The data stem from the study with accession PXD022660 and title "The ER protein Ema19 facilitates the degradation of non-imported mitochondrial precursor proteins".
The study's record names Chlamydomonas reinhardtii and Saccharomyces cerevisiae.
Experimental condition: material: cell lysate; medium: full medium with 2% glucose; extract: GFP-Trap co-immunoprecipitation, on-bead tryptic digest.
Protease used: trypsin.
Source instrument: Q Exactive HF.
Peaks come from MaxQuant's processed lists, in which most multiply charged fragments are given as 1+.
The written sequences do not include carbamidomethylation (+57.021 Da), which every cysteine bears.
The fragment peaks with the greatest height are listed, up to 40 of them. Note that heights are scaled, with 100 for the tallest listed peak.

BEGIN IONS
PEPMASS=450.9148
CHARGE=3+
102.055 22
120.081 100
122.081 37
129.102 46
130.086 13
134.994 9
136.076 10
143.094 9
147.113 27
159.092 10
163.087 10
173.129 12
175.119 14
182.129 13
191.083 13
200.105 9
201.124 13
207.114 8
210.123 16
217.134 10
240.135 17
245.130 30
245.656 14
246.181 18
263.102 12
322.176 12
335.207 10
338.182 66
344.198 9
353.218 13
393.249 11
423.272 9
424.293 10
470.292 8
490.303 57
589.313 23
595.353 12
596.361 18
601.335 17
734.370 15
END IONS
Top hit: EKLVFDEPFVK [confident]
Modified residues: none
Precursor mass error: -0.4 ppm
Share of listed intensity explained: 56%
Cleavages seen: 6 of 10
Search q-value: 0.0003
Protein's organism: Saccharomyces cerevisiae
Residues the ladder does not order: E1-V4, D6-E7
Peak assignments: y1 +K (147.113), y2 +V (246.181), y3 +F (393.249), y4 +P (490.303), y4++ (245.656), y6 +DE (734.370), b4 (470.292), y1-H2O (129.102), y1-NH3 (130.086), y5-H2O (601.335), b2-H2O (240.135), b3-H2O (353.218), a1 (102.055), internal PF-CO (217.134), internal PF (245.130), internal FD (263.102), internal PFV (344.198), Imm-F (120.081)